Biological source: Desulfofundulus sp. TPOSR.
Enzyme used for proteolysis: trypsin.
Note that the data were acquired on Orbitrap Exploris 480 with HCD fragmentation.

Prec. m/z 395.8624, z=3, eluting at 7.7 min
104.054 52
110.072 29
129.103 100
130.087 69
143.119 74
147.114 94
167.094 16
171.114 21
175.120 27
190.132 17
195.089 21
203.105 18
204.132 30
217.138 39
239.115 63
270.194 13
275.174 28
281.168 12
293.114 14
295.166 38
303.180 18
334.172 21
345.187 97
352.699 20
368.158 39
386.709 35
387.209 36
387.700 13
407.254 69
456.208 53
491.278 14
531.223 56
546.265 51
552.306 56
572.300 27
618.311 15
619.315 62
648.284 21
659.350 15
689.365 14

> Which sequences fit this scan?
RIHMEEDAGK, probability 99%

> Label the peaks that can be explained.
y1 at 147.114, y2 at 204.132, y3 at 275.174, y6 at 648.284, b2 at 270.194, b3 at 407.254, b5(2+) at 334.172, b7(2+) at 456.208, y1-H2O at 129.103, y1-NH3 at 130.087, imm(M) at 104.054, imm(H) at 110.072

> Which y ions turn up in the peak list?
y1, y2, y3 and y6.

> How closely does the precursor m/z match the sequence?
Calculated m/z: 395.8609; error: +3.8 ppm.

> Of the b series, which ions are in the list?
b2, b3, b5 and b7.